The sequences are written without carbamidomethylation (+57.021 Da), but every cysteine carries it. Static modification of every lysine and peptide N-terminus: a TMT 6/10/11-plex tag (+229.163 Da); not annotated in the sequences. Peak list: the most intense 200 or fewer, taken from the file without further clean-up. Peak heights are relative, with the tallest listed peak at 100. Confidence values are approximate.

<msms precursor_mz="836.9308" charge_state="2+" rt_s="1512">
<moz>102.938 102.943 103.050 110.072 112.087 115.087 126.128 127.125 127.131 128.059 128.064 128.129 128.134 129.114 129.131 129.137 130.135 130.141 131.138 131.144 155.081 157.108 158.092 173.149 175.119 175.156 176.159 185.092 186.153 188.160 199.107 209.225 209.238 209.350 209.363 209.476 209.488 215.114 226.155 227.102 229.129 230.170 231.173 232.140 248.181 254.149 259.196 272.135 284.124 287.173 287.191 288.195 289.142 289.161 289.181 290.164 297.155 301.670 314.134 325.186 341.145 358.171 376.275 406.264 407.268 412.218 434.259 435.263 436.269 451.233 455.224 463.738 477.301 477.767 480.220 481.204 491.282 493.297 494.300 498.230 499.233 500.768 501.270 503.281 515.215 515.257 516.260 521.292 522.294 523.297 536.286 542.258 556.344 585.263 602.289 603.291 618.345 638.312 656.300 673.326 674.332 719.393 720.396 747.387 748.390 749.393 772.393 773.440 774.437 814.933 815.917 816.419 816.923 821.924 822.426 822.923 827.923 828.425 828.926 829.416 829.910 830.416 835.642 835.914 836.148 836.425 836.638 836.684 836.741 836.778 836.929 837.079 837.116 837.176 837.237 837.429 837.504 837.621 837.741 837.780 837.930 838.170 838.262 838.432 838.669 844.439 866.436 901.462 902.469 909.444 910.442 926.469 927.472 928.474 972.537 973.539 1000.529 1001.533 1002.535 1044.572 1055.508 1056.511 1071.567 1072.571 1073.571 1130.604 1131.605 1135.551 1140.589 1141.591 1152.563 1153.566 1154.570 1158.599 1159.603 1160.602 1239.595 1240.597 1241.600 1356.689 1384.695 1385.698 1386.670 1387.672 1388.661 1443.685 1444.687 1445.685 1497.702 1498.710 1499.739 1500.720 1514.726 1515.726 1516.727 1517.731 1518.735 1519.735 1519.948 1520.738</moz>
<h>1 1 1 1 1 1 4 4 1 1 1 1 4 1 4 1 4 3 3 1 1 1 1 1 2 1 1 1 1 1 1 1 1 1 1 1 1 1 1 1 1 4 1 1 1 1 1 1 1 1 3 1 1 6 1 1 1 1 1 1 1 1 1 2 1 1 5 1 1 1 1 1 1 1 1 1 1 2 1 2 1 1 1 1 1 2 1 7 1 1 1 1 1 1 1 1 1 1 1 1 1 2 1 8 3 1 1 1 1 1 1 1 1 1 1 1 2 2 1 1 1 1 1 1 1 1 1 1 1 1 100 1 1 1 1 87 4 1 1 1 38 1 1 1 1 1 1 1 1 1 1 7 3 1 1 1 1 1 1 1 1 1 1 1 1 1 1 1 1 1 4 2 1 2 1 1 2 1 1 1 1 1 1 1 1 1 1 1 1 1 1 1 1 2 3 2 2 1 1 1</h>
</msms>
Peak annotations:
112.09  imm(R-NH3)
126.13  tag reporter
127.13  tag reporter
127.13  tag reporter
128.13  tag reporter
128.13  tag reporter
129.11  imm(R)
129.13  tag reporter
129.14  tag reporter
130.14  tag reporter
130.14  tag reporter
131.14  tag reporter
131.14  tag reporter
155.08  internal PG
157.11  y1-H2O
158.09  y1-NH3
175.12  y1
185.09  internal SP
199.11  internal PE-CO
215.11  y2-NH3
227.10  internal PE
230.17  intact tag
231.17  intact tag iso1
232.14  y2
254.15  internal PGV
259.20  a1
272.14  y3-NH3
284.12  internal EPG
287.19  b1
288.20  b1 iso1
289.16  y3
290.16  y3 iso1
314.13  internal SPE
325.19  internal PGVA
341.15  internal PEGG
406.26  a2
407.27  a2 iso1
412.22  internal PGVAS
434.26  b2
435.26  b2 iso1
436.27  b2 iso2
455.22  y10-NH3 2+
463.74  y10 2+
493.30  a3
494.30  a3 iso1
498.23  y5-NH3
499.23  y5-NH3 iso1
503.28  b3-H2O
515.26  y5
516.26  y5 iso1
521.29  b3
522.29  b3 iso1
523.30  b3 iso2
585.26  y6-NH3
602.29  y6
603.29  y6 iso1
618.35  b4
656.30  y7-NH3
673.33  y7
674.33  y7 iso1
719.39  a5
720.40  a5 iso1
747.39  b5
748.39  b5 iso1
749.39  b5 iso2
772.39  y8
827.92  parent-H2O 2+
828.43  parent-H2O 2+ iso1
828.93  parent-H2O 2+ iso2
829.42  y9
830.42  y9 iso1
836.93  parent 2+
844.44  b6
901.46  b7
902.47  b7 iso1
909.44  y10-NH3
910.44  y10-NH3 iso1
926.47  y10
927.47  y10 iso1
928.47  y10 iso2
972.54  a8
973.54  a8 iso1
1000.53  b8
1001.53  b8 iso1
1002.54  b8 iso2
1055.51  y11
1056.51  y11 iso1
1071.57  b9
1072.57  b9 iso1
1073.57  b9 iso2
1130.60  a10
1131.61  a10 iso1
1140.59  b10-H2O
1141.59  b10-H2O iso1
1152.56  y12
1153.57  y12 iso1
1154.57  y12 iso2
1158.60  b10
1159.60  b10 iso1
1160.60  b10 iso2
1239.60  y13
1240.60  y13 iso1
1241.60  y13 iso2
1356.69  a12
1384.70  b12
1385.70  b12 iso1
1386.67  y14
1387.67  y14 iso1
Peptide call: GFSPEPGVASPEGGR (almost certain, 99%)
Formula: C70[13C]4H114N19[15N]O24 | Calculated mass: 1671.8419 Da | Mass error: +3.1 ppm | Matched intensity: 59% | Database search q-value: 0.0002 | Order not fixed by the main ion series: P11-E12

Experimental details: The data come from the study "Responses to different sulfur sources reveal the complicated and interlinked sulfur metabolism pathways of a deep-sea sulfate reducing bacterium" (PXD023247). The origin of the sample is Oceanidesulfovibrio marinus. Sample details: run type: fraction series; strain: CS1; material: cells. Proteins were subjected to digestion with trypsin. How were the spectra acquired? On Q Exactive Plus, using HCD.